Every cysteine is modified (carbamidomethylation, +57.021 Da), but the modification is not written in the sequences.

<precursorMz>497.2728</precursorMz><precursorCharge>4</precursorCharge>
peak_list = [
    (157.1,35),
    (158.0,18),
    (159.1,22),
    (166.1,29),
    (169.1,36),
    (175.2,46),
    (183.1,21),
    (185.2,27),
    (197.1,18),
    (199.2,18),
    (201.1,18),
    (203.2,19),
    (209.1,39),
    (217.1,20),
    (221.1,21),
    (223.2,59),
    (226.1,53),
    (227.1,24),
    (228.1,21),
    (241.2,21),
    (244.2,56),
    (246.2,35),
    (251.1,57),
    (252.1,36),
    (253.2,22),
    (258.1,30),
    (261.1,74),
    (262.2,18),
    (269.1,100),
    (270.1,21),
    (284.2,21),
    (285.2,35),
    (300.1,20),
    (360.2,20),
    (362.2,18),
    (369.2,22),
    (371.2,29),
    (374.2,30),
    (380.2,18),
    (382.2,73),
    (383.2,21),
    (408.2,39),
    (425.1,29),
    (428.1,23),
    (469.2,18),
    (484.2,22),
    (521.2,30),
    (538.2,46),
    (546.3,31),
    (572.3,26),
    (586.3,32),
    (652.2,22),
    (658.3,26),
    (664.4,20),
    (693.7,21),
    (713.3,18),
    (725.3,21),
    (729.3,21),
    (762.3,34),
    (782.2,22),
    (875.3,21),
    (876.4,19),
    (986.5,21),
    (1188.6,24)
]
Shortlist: {"[Carbamyl]-LMHIHENRPGVLTALNK": "85%", "another sequence or form": "15%"}
Modifications: carbamylation on the N-terminus; Theoretical neutral mass: 1985.0629 Da; Matched intensity: 22%; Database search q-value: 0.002; Protein: D-3-phosphoglycerate dehydrogenase (serA, P0A9T2); Residues: 340-356; Taxon: Escherichia coli; Neutral mass: 1985.062 Da
What each peak is:
* 157.1 = b1
* 223.2 = y4++
* 261.1 = y2
* 374.2 = y3
* 408.2 = y8++
* 425.1 = b3
* 538.2 = b4
* 546.3 = y5
* 586.3 = b9++
* 664.4 = b11++
* 725.3 = y13++

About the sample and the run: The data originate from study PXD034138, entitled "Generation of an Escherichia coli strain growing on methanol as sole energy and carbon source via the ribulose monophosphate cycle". Derived from Escherichia coli. Recorded for this sample: material: cells. The digest was prepared with trypsin. Measurements were performed with Orbitrap Fusion Lumos as the instrument. Low-resolution MS/MS; allow 0.5 m/z on fragment masses.